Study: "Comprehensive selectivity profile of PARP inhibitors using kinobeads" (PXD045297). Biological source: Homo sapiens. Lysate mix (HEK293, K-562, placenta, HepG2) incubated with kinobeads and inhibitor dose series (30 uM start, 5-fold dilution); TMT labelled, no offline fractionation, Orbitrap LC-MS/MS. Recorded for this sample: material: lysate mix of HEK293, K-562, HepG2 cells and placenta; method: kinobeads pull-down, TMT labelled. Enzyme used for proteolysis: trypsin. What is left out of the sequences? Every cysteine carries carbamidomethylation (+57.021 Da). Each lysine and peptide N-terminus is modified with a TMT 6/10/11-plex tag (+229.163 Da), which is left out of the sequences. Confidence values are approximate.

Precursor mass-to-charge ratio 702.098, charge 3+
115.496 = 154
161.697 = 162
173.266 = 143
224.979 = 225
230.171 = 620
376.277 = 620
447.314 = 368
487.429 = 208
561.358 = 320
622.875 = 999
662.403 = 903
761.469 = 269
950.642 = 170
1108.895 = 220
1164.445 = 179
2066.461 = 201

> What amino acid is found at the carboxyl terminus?
K = lysine.

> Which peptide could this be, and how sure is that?
KIPNAFDVVTNAK
Conf.: 99%

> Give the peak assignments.
622.88 → b7(2+)
662.40 → y4
230.17 → whole tag
376.28 → y1
447.31 → y2
561.36 → y3
761.47 → y5

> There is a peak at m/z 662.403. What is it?
The m/z 662.403 peak is y4, meaning the last 4 residues (TNAK), charge 1+.